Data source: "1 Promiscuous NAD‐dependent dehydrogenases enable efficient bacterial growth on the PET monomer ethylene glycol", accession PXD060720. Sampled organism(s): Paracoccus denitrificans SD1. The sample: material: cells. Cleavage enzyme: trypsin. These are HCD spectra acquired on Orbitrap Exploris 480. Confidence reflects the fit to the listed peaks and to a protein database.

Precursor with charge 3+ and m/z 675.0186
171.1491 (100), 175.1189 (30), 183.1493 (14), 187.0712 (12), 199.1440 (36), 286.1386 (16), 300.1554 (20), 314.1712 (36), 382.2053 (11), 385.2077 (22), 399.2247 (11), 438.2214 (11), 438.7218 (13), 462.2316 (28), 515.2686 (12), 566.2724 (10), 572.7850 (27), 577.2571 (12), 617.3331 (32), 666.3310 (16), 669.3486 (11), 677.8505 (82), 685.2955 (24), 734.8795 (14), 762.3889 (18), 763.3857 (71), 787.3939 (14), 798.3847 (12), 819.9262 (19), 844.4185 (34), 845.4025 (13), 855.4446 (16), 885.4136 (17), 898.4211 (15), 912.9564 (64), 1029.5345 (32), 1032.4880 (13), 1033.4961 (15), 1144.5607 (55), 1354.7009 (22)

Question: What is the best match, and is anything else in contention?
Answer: VVDALGNPIDGKGPLN(+0.98)ASER, 0.99

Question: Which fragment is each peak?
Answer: 171.1491 (a2); 175.1189 (y1); 187.0712 (int(DA)); 199.1440 (b2); 286.1386 (int(VDA)); 300.1554 (int(DAL)); 314.1712 (b3); 382.2053 (int(LGNP)); 385.2077 (b4); 399.2247 (int(VDAL)); 462.2316 (y4); 515.2686 (y10++); 572.7850 (y11++); 577.2571 (y5); 669.3486 (b7); 677.8505 (y13++); 734.8795 (y14++); 763.3857 (y15++); 787.3939 (y7); 819.9262 (y16++); 844.4185 (y8); 855.4446 (y17++); 912.9564 (y18++); 1029.5345 (y10); 1144.5607 (y11); 1354.7009 (y13)

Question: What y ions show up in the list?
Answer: y1, y4, y5, y7, y8, y10, y11, y13, y14, y15, y16, y17 and y18.

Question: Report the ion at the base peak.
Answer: The peak at m/z 171.1491 belongs to a2, i.e. the first 2 residues (VV), charge 1+, minus CO.

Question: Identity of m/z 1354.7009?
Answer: The ion y13 accounts for m/z 1354.7009: the last 13 residues (PIDGKGPLNASER), charge 1+.

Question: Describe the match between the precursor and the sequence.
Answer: Error -2.1 ppm vs. calculated m/z 675.0200.